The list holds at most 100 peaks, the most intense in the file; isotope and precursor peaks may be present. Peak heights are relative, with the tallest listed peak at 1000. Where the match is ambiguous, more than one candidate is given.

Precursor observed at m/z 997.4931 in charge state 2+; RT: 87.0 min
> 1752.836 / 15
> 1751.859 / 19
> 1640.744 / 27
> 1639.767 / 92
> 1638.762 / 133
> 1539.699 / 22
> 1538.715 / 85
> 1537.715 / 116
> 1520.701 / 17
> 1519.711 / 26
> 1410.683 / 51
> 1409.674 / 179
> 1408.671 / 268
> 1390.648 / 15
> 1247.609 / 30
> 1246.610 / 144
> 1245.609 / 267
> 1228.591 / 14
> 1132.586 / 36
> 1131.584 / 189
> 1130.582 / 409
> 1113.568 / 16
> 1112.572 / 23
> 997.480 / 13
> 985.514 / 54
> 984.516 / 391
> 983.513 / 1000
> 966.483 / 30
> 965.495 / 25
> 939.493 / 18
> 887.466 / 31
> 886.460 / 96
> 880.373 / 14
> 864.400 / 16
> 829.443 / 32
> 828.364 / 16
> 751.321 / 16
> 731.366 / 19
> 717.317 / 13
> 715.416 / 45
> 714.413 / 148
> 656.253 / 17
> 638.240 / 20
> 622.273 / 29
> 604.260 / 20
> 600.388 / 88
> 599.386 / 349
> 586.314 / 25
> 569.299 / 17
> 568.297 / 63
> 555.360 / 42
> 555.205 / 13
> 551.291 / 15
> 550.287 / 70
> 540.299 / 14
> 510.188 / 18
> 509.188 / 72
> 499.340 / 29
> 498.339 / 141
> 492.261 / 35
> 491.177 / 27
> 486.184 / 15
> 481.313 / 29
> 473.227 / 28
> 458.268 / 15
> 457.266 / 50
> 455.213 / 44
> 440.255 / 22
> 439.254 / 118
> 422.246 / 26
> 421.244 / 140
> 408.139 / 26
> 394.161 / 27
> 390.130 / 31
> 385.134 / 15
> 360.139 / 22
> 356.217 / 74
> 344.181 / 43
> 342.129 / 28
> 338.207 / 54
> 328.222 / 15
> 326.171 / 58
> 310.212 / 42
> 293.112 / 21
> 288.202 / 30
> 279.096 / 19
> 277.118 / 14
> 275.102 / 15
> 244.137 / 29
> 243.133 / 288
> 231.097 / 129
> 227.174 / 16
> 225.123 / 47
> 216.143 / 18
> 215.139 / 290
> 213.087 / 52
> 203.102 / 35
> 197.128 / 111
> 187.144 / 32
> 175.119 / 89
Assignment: ELLTEYDFPGDDTPIIR
Estimated probability: 99%
Mods: none
Molecular formula: C90H136N20O31
Calculated monoisotopic mass: 1992.9680 Da
Precursor error: +1.8 ppm
Intensity explained: 87%
Observed mass: 1992.972 Da
Residues the ladder does not order: E1-L2, P14-I15
Matched peaks:
  175.119 y1
  203.102 int TE-CO
  213.087 int TE-H2O
  215.139 a2
  216.143 a2 isotope
  225.123 b2-H2O
  227.174 int LL
  231.097 int TE
  243.133 b2
  244.137 b2 isotope
  275.102 int EY-H2O
  279.096 int YD
  288.202 y2
  293.112 int EY
  326.171 int LTE-H2O
  328.222 a3
  338.207 b3-H2O
  344.181 int LTE
  356.217 b3
  385.134 int PGDD
  390.130 int EYD-H2O
  394.161 int TEY
  408.139 int EYD
  439.254 b4-H2O
  440.255 b4-H2O isotope
  457.266 b4
  458.268 b4 isotope
  481.313 y4-NH3
  486.184 int PGDDT
  492.261 y9++
  498.339 y4
  499.340 y4 isotope
  509.188 int TEYD
  510.188 int TEYD isotope
  555.205 int EYDF
  568.297 b5-H2O
  569.299 b5-H2O isotope
  599.386 y5
  600.388 y5 isotope
  714.413 y6
  715.416 y6 isotope
  731.366 b6-H2O
  829.443 y7
  864.400 b7
  886.460 y8
  887.466 y8 isotope
  965.495 y9-H2O
  966.483 y9-NH3
  983.513 y9
  984.516 y9 isotope
  985.514 y9 2nd isotope
  1112.572 y10-H2O
  1113.568 y10-H2O isotope
  1130.582 y10
  1131.584 y10 isotope
  1132.586 y10 2nd isotope
  1228.591 y11-NH3
  1245.609 y11
  1246.610 y11 isotope
  1247.609 y11 2nd isotope
  1408.671 y12
  1409.674 y12 isotope
  1410.683 y12 2nd isotope
  1519.711 y13-H2O
  1537.715 y13
  1538.715 y13 isotope
  1638.762 y14
  1639.767 y14 isotope
  1751.859 y15

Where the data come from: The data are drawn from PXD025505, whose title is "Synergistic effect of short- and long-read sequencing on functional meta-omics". The sample: organism: human gut metagenome; material: feces; clinical group: healthy; extract: protein fraction from sequential DNA/RNA/protein extraction, in-gel tryptic digest. The enzyme used for digestion was trypsin. Instrument = Q Exactive HF.